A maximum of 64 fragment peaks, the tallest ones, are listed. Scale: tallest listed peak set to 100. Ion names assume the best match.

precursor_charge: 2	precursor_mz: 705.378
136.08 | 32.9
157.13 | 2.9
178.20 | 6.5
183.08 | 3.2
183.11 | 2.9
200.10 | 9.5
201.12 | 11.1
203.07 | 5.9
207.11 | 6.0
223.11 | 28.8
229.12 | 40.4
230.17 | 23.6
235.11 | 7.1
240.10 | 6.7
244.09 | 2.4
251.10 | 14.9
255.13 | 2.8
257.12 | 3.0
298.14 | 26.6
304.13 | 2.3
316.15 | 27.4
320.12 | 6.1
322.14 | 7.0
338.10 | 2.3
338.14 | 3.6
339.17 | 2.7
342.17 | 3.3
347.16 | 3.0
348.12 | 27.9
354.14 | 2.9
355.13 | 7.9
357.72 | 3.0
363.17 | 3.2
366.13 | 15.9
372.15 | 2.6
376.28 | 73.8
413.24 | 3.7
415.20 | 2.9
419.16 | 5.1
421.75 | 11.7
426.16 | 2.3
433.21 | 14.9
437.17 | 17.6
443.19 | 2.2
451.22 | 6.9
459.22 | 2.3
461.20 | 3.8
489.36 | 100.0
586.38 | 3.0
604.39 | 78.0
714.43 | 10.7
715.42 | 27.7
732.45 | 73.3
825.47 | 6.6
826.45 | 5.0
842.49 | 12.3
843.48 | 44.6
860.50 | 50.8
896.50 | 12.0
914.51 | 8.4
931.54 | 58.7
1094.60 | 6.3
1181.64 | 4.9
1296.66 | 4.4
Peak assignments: 136.08 imm. Y, 200.10 int AQ, 201.12 a2, 203.07 int DS, 207.11 int YA-28, 223.11 int SY-28, 229.12 b2, 230.17 tag ion, 235.11 int YA, 244.09 int QD, 251.10 int SY, 257.12 int QQ, 298.14 b3-18, 304.13 int SYA-18, 316.15 b3, 322.14 int SYA, 348.12 int DSY-18, 363.17 int YAQ, 366.13 int DSY, 372.15 int QQD, 376.28 y1, 421.75 y5-18(2+), 437.17 int DSYA, 443.19 int AQQD, 461.20 b4-18, 489.36 y2, 586.38 y3-18, 604.39 y3, 714.43 y4-18, 715.42 y4-17, 732.45 y4, 842.49 y5-18, 843.48 y5-17, 860.50 y5, 914.51 y6-17, 931.54 y6, 1094.60 y7, 1181.64 y8, 1296.66 y9
Candidate: IDSYAQQDLK(tmt)
Confidence in the match: very high, 99%
Mods: a TMT 6/10/11-plex tag on K10
Calculated monoisotopic mass: 1408.7401 Da
Explained intensity: 88%
Bond coverage: 9 of 9
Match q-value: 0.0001
Protein match: Tetraspanin-4 (Tspan4, Q9DCK3)
Precursor neutral mass: 1408.741 Da
Order taken from the database: none

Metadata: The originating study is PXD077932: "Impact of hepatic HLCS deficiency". Organism(s): Mus musculus. The sample: run type: fraction series; material: liver; genotype: Hlcs floxed; time: 24 h fasted; tmt mix: eGFP-injected control and iCre-injected Hlcs liver knockout; fraction: 9. The protease here was trypsin. Instrument = Orbitrap Fusion Lumos; fragmentation = HCD.